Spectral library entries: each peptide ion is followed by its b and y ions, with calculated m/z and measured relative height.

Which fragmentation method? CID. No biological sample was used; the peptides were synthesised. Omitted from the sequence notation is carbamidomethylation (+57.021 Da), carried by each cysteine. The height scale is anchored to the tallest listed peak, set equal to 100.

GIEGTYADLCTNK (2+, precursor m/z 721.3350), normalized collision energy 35
(261.156,8.7) [y2]
(300.155,10.9) [b3]
(357.177,8.7) [b4]
(362.203,22.8) [y3]
(375.676,1.1) [y6^2]
(411.195,3.3) [y7^2]
(458.225,25.0) [b5]
(492.726,5.4) [y8^2]
(522.234,63.0) [y4]
(543.250,14.1) [y9^2]
(571.761,2.2) [y10^2]
(621.288,37.0) [b6]
(635.318,32.6) [y5]
(636.282,100.0) [y11^2]
(692.325,30.4) [b7]
(750.345,82.6) [y6]
(807.352,17.4) [b8]
(821.382,94.6) [y7]
(920.436,28.3) [b9]
(984.445,88.0) [y8]
(1080.467,21.7) [b10]
(1085.493,29.3) [y9]
(1142.515,42.4) [y10]
(1181.514,9.8) [b11]
(1271.557,15.2) [y11]
(1295.557,10.9) [b12]

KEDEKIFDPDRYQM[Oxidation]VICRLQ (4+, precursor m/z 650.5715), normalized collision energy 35
(372.200,2.0) [b6^2]
(373.172,4.0) [b3]
(416.262,2.0) [y3]
(445.735,2.0) [b7^2]
(468.244,1.0) [y7^2]
(502.214,2.0) [b4]
(503.248,32.0) [b8^2]
(532.273,6.0) [y8^2]
(555.602,2.0) [b13^3]
(576.292,14.0) [y4]
(604.614,12.0) [b14^3]
(609.288,2.0) [b10^2]
(613.805,3.0) [y9^2]
(619.631,2.0) [y14^3]
(630.309,28.0) [b5]
(637.637,4.0) [b15^3]
(689.376,11.0) [y5]
(691.855,4.0) [y10^2]
(700.024,2.0) [y16^3]
(743.393,13.0) [b6]
(749.369,2.0) [y11^2]
(780.709,1.0) [b18^3]
(781.380,10.0) [y18^3]
(788.445,4.0) [y6]
(797.895,100.0) [y12^2]
(818.403,14.0) [b19^3]
(824.395,27.0) [y19^3]
(832.899,1.0) [b13^2]
(855.409,18.0) [y13^2]
(890.462,1.0) [b7]
(906.417,4.0) [b14^2]
(928.943,19.0) [y14^2]
(955.951,4.0) [b15^2]
(985.485,4.0) [y15^2]
(1005.489,3.0) [b8]

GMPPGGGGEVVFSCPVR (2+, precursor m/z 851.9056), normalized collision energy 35
(757.875,100.0) [y15^2]
(765.371,2.0) [y6]
(938.440,2.0) [b11]
(1417.689,1.0) [y14]

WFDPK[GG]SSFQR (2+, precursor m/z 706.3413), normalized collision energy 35
(303.178,2.0) [y2]
(334.155,6.0) [b2]
(433.728,3.0) [y6^2]
(449.182,11.0) [b3]
(450.246,6.0) [y3]
(482.254,100.0) [y7^2]
(537.278,10.0) [y4]
(539.767,32.0) [y8^2]
(546.235,7.0) [b4]
(613.302,4.0) [y9^2]
(624.310,18.0) [y5]
(788.373,5.0) [b5]
(866.448,3.0) [y6]
(875.405,2.0) [b6]
(962.437,2.0) [b7]
(963.501,54.0) [y7]
(1078.528,38.0) [y8]
(1109.505,2.0) [b8]
(1225.596,2.0) [y9]
(1237.564,3.0) [b9]

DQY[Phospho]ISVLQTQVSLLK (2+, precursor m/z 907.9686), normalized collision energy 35
(260.197,1.0) [y2]
(373.281,4.0) [y3]
(394.747,2.0) [y7^2]
(458.777,3.0) [y8^2]
(460.313,13.0) [y4]
(487.122,30.0) [b3]
(515.319,2.0) [y9^2]
(559.381,10.0) [y5]
(600.207,28.0) [b4]
(608.369,1.0) [y11^2]
(664.911,1.0) [y12^2]
(687.239,16.0) [b5]
(786.307,28.0) [b6]
(788.488,21.0) [y7]
(850.455,8.0) [y14^2]
(899.391,32.0) [b7]
(916.546,20.0) [y8]
(1027.450,9.0) [b8]
(1029.630,100.0) [y9]
(1128.699,23.0) [y10]
(1215.731,67.0) [y11]
(1256.556,5.0) [b10]
(1328.815,18.0) [y12]
(1355.624,15.0) [b11]
(1442.656,3.0) [b12]
(1555.740,4.0) [b13]
(1571.844,5.0) [y13]
(1668.824,6.0) [b14]

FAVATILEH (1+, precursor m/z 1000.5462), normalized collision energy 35
(318.181,6.1) [b3]
(389.218,9.1) [b4]
(398.203,78.8) [y3]
(490.266,15.1) [b5]
(511.287,39.4) [y4]
(603.350,45.5) [b6]
(612.335,45.5) [y5]
(683.372,75.8) [y6]
(716.434,42.4) [b7]
(782.441,78.8) [y7]
(845.477,100.0) [b8]
(853.478,15.1) [y8]

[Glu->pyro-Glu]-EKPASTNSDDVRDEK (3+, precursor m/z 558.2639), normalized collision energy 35
(240.134,11.0) [b2]
(276.155,13.0) [y2]
(323.680,14.0) [y5^2]
(381.193,3.0) [y6^2]
(408.224,2.0) [b4]
(482.223,1.0) [y8^2]
(495.256,1.0) [b5]
(539.244,4.0) [y9^2]
(547.283,3.0) [y4]
(589.768,3.0) [y10^2]
(633.284,7.0) [y11^2]
(646.352,2.0) [y5]
(668.802,4.0) [y12^2]
(699.318,100.0) [b13^2]
(717.329,72.0) [y13^2]
(761.379,1.0) [y6]
(763.840,3.0) [b14^2]
(912.406,2.0) [b9]
(1027.433,9.0) [b10]

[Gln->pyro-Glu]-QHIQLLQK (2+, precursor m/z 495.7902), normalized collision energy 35
(147.113,6.0) [y1]
(249.098,100.0) [b2]
(275.171,15.0) [y2]
(362.182,69.0) [b3]
(371.745,1.0) [y6^2]
(388.255,40.0) [y3]
(440.274,2.0) [y7^2]
(490.241,21.0) [b4]
(501.340,29.0) [y4]
(603.325,49.0) [b5]
(629.398,95.0) [y5]
(716.409,29.0) [b6]
(742.482,57.0) [y6]
(844.468,28.0) [b7]

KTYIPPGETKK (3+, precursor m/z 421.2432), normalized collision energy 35
(147.113,2.0) [y1]
(188.631,2.0) [y3^2]
(230.150,2.0) [b2]
(275.208,1.0) [y2]
(302.179,5.0) [b5^2]
(330.190,4.0) [y6^2]
(350.705,1.0) [b6^2]
(376.255,7.0) [y3]
(379.216,88.0) [b7^2]
(393.213,4.0) [b3]
(435.258,3.0) [y8^2]
(443.737,1.0) [b8^2]
(494.261,1.0) [b9^2]
(505.298,6.0) [y4]
(506.297,100.0) [b4]
(516.790,9.0) [y9^2]
(558.308,5.0) [b10^2]
(562.320,25.0) [y5]
(567.314,28.0) [y10^2]
(603.350,11.0) [b5]
(659.372,45.0) [y6]
(756.425,14.0) [y7]
(757.424,6.0) [b7]

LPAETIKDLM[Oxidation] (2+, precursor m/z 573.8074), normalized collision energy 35
(166.053,2.0) [y1]
(211.144,5.0) [b2]
(279.137,3.0) [y2]
(282.181,3.0) [b3]
(394.164,1.0) [y3]
(411.224,7.0) [b4]
(434.742,2.0) [b8^2]
(491.284,4.0) [b9^2]
(512.271,4.0) [b5]
(517.265,100.0) [y9^2]
(522.259,12.0) [y4]
(625.356,3.0) [b6]
(635.343,11.0) [y5]
(736.391,21.0) [y6]
(753.451,2.0) [b7]
(865.434,13.0) [y7]
(868.477,6.0) [b8]
(936.471,22.0) [y8]
(981.562,11.0) [b9]
(1033.523,3.0) [y9]

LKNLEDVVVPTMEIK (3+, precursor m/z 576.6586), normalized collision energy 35
(235.160,2.0) [b4^2]
(242.186,3.0) [b2]
(260.197,12.0) [y2]
(311.167,2.0) [y5^2]
(356.229,6.0) [b3]
(357.195,3.0) [b6^2]
(359.694,25.0) [y6^2]
(389.239,2.0) [y3]
(406.729,6.0) [b7^2]
(409.228,30.0) [y7^2]
(456.263,45.0) [b8^2]
(458.762,7.0) [y8^2]
(469.313,4.0) [b4]
(505.798,100.0) [b9^2]
(508.296,5.0) [y9^2]
(520.280,12.0) [y4]
(554.324,19.0) [b10^2]
(565.810,4.0) [y10^2]
(598.356,3.0) [b5]
(604.848,4.0) [b11^2]
(621.328,5.0) [y5]
(630.331,5.0) [y11^2]
(670.368,4.0) [b12^2]
(686.873,9.0) [y12^2]
(713.383,6.0) [b6]
(718.380,84.0) [y6]
(734.889,12.0) [b13^2]
(743.895,7.0) [y13^2]
(791.431,7.0) [b14^2]
(807.942,6.0) [y14^2]
(812.451,22.0) [b7]
(817.449,16.0) [y7]
(911.520,32.0) [b8]
(916.517,5.0) [y8]
(1010.588,9.0) [b9]

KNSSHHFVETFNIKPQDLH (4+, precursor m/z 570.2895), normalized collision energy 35
(269.161,18.0) [y2]
(305.153,2.0) [y5^2]
(346.167,6.0) [b6^2]
(384.188,1.0) [y3]
(419.701,14.0) [b7^2]
(469.236,10.0) [b8^2]
(482.764,1.0) [y8^2]
(529.944,1.0) [y13^3]
(533.757,5.0) [b9^2]
(554.268,11.0) [b5]
(556.298,3.0) [y9^2]
(557.286,2.0) [b14^3]
(575.630,3.0) [y14^3]
(584.281,4.0) [b10^2]
(606.822,3.0) [y10^2]
(609.299,23.0) [y5]
(621.316,2.0) [y15^3]
(650.327,2.0) [y16^3]
(657.815,5.0) [b11^2]
(670.666,2.0) [b17^3]
(671.344,100.0) [y11^2]
(679.338,5.0) [y17^3]
(691.327,3.0) [b6]
(708.360,16.0) [b18^3]
(714.836,18.0) [b12^2]
(717.352,35.0) [y18^3]
(720.878,23.0) [y12^2]
(737.394,5.0) [y6]
(771.378,23.0) [b13^2]
(794.412,17.0) [y13^2]
(835.426,5.0) [b14^2]
(862.941,2.0) [y14^2]
(1005.495,1.0) [b17^2]

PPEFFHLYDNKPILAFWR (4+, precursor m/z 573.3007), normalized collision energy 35
(175.119,1.0) [y1]
(195.113,1.0) [b2]
(324.155,8.0) [b3]
(346.698,1.0) [y5^2]
(361.198,7.0) [y2]
(378.179,61.0) [b6^2]
(434.721,19.0) [b7^2]
(451.766,38.0) [y7^2]
(463.559,2.0) [b11^3]
(471.224,4.0) [b4]
(495.910,22.0) [b12^3]
(508.267,29.0) [y3]
(512.617,8.0) [y12^3]
(516.253,9.0) [b8^2]
(533.605,68.0) [b13^3]
(558.303,6.0) [y13^3]
(579.304,46.0) [y4]
(594.979,12.0) [b15^3]
(618.292,24.0) [b5]
(630.788,32.0) [b10^2]
(644.001,5.0) [b16^3]
(656.349,8.0) [y15^3]
(692.388,78.0) [y5]
(694.835,54.0) [b11^2]
(699.363,11.0) [y16^3]
(706.028,1.0) [b17^3]
(711.880,95.0) [y11^2]
(731.714,100.0) [y17^3]
(743.362,4.0) [b12^2]
(755.351,43.0) [b6]
(768.422,53.0) [y12^2]
(799.904,4.0) [b13^2]
(805.472,14.0) [y6]
(836.952,6.0) [y13^2]
(856.446,2.0) [b14^2]
(868.435,9.0) [b7]
(891.964,2.0) [b15^2]
(902.525,63.0) [y7]
(910.486,2.0) [y14^2]
(984.020,6.0) [y15^2]
(1031.499,4.0) [b8]
(1048.541,1.0) [y16^2]
(1146.526,4.0) [b9]
(1260.568,2.0) [b10]

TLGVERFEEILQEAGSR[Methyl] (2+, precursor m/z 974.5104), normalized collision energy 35
(333.188,5.0) [y3]
(371.229,4.0) [b4]
(404.225,43.0) [y4]
(466.745,3.0) [b8^2]
(500.271,2.0) [b5]
(508.772,1.0) [y9^2]
(531.267,2.0) [b9^2]
(533.268,12.0) [y5]
(587.809,5.0) [b10^2]
(644.351,9.0) [b11^2]
(656.373,24.0) [b6]
(661.326,16.0) [y6]
(708.380,2.0) [b12^2]
(724.878,100.0) [y12^2]
(772.901,3.0) [b13^2]
(774.410,43.0) [y7]
(789.400,7.0) [y13^2]
(803.441,12.0) [b7]
(808.420,2.0) [b14^2]
(838.934,18.0) [y14^2]
(867.444,41.0) [y15^2]
(887.495,79.0) [y8]
(923.987,14.0) [y16^2]
(932.484,71.0) [b8]
(1016.537,79.0) [y9]
(1061.526,89.0) [b9]
(1145.580,32.0) [y10]
(1174.610,54.0) [b10]
(1287.694,43.0) [b11]
(1292.648,70.0) [y11]
(1415.753,33.0) [b12]
(1544.796,77.0) [b13]
(1615.833,16.0) [b14]
(1672.854,9.0) [b15]
(1759.886,25.0) [b16]